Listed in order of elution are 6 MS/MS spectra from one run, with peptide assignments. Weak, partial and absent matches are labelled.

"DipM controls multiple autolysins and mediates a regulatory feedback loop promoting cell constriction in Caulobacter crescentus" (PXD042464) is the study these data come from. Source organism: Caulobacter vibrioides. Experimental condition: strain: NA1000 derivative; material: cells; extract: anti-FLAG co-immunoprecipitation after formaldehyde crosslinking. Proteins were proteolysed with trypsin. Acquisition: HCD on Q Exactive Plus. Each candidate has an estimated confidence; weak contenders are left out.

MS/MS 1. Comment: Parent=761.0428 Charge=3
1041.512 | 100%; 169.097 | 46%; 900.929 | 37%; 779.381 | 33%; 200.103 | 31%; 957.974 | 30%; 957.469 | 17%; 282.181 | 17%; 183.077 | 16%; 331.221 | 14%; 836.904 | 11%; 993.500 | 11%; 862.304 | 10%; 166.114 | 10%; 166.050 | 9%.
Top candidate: AQPAIQDASQDSAVTPSPADRR
ID confidence: good, 90%
Elemental formula: C93H153N31O36
Protein's organism: Caulobacter vibrioides
Matched peaks: y2²⁺ = 166.114 | int(PA) = 169.097 | b2-NH3 = 183.077 | b2 = 200.103 | int(PAI) = 282.181 | y2 = 331.221 | y15²⁺ = 779.381 | y16²⁺ = 836.904 | y17²⁺ = 900.929 | y18²⁺ = 957.469 | y18²⁺ M+1 = 957.974 | y20²⁺ = 1041.512

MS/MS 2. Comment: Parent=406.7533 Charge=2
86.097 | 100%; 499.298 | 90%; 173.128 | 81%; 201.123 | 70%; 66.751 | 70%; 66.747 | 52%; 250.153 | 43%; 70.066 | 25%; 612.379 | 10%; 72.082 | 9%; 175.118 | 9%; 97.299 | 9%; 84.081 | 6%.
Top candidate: SLLPAGVR
ID confidence: good, 90%
Elemental formula: C36H65N11O10
Protein's organism: Caulobacter vibrioides
Matched peaks: imm P = 70.066 | imm V = 72.082 | imm L/I = 86.097 | a2 = 173.128 | y1 = 175.118 | b2 = 201.123 | y5²⁺ = 250.153 | y5 = 499.298 | y6 = 612.379

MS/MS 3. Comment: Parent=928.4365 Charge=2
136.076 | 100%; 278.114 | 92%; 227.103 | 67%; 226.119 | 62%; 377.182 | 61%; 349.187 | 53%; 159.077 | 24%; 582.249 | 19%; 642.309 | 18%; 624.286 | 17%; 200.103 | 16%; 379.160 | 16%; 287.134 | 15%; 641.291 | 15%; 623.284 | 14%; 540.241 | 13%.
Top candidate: GGYVYTPSVASAETASAQP
ID confidence: tentative, 60%
Alternatives: anything else (tentative, 40%)
Matched peaks: imm Y = 136.076 | int(AS) = 159.077 | int(AQ) = 200.103 | y2-H2O = 226.119 | y2-NH3 = 227.103 | b3 = 278.114 | int(SAQ) = 287.134 | a4 = 349.187 | b4 = 377.182 | b5 = 540.241 | b6-H2O = 623.284 | b6 = 641.291

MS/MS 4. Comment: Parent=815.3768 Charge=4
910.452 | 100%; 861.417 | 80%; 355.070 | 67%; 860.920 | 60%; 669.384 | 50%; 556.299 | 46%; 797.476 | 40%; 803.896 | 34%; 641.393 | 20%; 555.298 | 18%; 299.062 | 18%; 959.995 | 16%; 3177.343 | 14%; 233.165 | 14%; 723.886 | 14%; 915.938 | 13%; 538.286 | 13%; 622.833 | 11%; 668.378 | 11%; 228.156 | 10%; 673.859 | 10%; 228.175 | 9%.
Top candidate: FLQSC(cam)AEDNM(ox)QVVNC(cam)TTPANYFHALRR
ID confidence: tentative, 60%
Alternatives: anything else (tentative, 40%)
Matched peaks: a2 = 233.165 | y10²⁺ = 622.833 | y12²⁺ = 723.886 | y13²⁺ = 803.896 | y14²⁺ = 860.920 | y14²⁺ M+1 = 861.417 | y15²⁺ = 910.452 | y16²⁺ = 959.995

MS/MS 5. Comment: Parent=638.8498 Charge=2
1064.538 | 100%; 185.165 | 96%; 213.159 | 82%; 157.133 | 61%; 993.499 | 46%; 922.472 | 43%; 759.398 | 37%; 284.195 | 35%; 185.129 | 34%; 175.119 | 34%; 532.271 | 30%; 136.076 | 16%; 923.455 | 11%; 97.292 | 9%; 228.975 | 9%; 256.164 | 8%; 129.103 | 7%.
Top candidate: VLAAYNILEDR
ID confidence: firm, 99%
Elemental formula: C57H93N15O18
Protein's organism: Caulobacter vibrioides
Matched peaks: imm Y = 136.076 | int(LA-CO) = 157.133 | y1 = 175.119 | int(LA) = 185.129 | a2 = 185.165 | b2 = 213.159 | int(LAA) = 256.164 | b3 = 284.195 | y4 = 532.271 | y6 = 759.398 | y8 = 993.499 | y9 = 1064.538

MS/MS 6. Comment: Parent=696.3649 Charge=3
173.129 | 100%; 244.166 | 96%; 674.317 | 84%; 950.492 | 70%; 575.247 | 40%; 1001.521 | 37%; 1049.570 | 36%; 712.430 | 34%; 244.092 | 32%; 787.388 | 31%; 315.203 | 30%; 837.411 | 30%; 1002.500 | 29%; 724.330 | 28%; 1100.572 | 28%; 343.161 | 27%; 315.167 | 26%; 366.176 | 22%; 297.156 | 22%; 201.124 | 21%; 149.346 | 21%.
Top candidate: TVPAGAYDVIVC(cam)EGAVAVAPK
ID confidence: good, 90%
Elemental formula: C93H151N23O29S
Protein's organism: Caulobacter vibrioides
Matched peaks: a2 = 173.129 | b2 = 201.124 | y2 = 244.166 | int(PAGA) = 297.156 | y3 = 315.203 | int(PAGAYD) = 575.247 | y8 = 712.430 | y15-NH3²⁺ = 787.388 | y10 = 1001.521 | y11 = 1100.572
Probable co-eluting peptide: GGEVVLIDEFTGR (2+, m/z 696.36): b3 = 244.092 | b4 = 343.161 | y6 = 724.330 | y7 = 837.411 | y8 = 950.492 | y9 = 1049.570